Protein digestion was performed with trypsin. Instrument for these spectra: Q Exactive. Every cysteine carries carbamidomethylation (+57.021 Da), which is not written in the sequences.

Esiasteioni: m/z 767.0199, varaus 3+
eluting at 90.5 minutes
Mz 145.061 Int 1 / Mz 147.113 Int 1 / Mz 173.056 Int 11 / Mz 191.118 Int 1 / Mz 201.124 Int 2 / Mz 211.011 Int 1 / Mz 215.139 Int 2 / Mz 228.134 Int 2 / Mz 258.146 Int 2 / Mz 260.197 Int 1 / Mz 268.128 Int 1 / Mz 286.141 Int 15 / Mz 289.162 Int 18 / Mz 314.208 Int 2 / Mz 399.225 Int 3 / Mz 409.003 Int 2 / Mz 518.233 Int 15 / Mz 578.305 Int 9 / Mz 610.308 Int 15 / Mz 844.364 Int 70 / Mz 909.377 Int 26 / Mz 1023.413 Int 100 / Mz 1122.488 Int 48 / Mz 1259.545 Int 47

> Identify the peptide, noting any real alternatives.
(+43.01)-EIINVGHSFHVNFEDNDNR - 90%

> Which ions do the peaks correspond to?
289.16,y2 +NR
518.23,y4 +ND
909.38,y7 +FED
1023.41,y8 +N
1122.49,y9 +V
1259.55,y10 +H
844.36,y14 2+
173.06,b1 +(+43.01)-E
286.14,b2 +I
399.23,b3 +I
268.13,b2-H2O
145.06,a1
258.15,a2
228.13,internal IN